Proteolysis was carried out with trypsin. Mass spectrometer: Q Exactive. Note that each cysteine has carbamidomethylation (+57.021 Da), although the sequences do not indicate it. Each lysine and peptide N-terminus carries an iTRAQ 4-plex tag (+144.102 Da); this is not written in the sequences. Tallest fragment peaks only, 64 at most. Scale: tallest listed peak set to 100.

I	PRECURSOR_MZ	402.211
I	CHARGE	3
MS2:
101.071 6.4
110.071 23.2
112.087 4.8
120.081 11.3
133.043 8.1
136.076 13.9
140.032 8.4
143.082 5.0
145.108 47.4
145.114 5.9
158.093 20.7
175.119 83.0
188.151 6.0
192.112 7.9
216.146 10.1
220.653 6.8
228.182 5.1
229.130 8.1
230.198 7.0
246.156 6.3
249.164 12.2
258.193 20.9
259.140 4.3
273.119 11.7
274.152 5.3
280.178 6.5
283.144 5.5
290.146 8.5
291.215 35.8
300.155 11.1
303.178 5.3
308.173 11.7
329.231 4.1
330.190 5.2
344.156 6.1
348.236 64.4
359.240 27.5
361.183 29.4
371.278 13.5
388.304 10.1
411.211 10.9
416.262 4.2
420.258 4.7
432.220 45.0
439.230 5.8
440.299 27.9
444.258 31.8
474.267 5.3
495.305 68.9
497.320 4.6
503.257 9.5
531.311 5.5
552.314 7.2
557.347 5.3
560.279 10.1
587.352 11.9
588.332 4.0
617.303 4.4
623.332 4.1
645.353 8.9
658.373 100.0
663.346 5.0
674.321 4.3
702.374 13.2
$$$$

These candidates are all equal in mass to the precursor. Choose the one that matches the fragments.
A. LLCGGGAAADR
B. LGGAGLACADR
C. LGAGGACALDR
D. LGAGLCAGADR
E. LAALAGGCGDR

Answer: A

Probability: 99%
Peak assignments:
ion	m/z
y1	175.119
tag ion	145.108
y4	432.220
y3	361.183
b1	258.193
y1-NH3	158.093
b2	371.278
b6	702.374
y2-NH3	273.119
y6	560.279
y5	503.257
b5	645.353
y2	290.146
C(cam) immonium	133.043
a1	230.198
y3-NH3	344.156
b3	531.311
R-NH3 immonium	112.087
y7	617.303
y8	674.321
b4	588.332